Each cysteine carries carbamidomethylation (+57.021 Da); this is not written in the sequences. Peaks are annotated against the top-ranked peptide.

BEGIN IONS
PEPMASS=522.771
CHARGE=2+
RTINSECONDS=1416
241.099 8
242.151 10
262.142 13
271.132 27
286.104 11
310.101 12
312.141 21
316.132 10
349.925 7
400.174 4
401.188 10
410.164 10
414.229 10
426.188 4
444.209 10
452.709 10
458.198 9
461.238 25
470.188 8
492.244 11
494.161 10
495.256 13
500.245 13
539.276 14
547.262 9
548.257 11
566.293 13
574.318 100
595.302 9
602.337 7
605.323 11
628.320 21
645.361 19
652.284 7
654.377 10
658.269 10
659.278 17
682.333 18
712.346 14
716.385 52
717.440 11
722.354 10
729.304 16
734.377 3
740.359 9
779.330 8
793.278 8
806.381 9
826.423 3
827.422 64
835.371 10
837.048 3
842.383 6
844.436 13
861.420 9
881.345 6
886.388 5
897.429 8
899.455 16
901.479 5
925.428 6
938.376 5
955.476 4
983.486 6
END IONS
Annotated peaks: 262.142 y2, 461.238 y4, 574.318 y5, 645.361 y6, 716.385 y7, 844.436 y8, 444.209 y4-17, 628.320 y6-17, 827.422 y8-17, 955.476 y9-18, 566.293 b6-18
Top candidate: AEQAALQADK
ID confidence: high
Competing matches: none
Share of listed intensity explained: 39%
Bond coverage: 6 of 9
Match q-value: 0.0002
From protein: Metalloprotease PmbA (pmbA, P0AFK1)
Protein positions: 144-153
Species: Escherichia coli
Neutral mass: 1043.527 Da
Stretches of unproven order: A1-E2, Q7-A8, D9-K10

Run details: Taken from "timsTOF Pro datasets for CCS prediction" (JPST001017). Origin (species): Escherichia coli. Conditions of this sample: run type: fraction series; extract: tryptic digest, SCX StageTip fractionation; fraction: SCX fraction 2. Digestion: trypsin. What were the spectra measured on? timsTOF Pro.